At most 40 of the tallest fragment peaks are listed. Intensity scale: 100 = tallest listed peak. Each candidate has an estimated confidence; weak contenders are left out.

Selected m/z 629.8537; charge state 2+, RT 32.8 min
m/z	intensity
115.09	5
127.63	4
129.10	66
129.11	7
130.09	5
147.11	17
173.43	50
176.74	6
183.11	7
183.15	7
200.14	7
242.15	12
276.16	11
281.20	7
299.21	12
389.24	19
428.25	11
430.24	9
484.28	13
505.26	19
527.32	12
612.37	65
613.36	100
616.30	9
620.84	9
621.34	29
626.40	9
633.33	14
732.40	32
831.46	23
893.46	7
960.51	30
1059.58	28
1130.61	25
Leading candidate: KAVEVVQEQTK (99%)
Mods: none
Species: Enterocloster citroniae
Observed mass: 1257.693 Da
Identified fragments:
147.11	y1
505.26	y4
633.33	y5
732.40	y6
831.46	y7
960.51	y8
1059.58	y9
1130.61	y10
200.14	b2
299.21	b3
428.25	b4
527.32	b5
626.40	b6
129.10	y1-H2O
130.09	y1-NH3
616.30	y5-NH3
183.11	b2-NH3
281.20	b3-H2O
620.84	precursor-H2O++
621.34	precursor-NH3++

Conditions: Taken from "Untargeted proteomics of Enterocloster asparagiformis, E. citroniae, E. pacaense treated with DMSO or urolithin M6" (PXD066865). The digestion used trypsin. The instrument used was Orbitrap Fusion.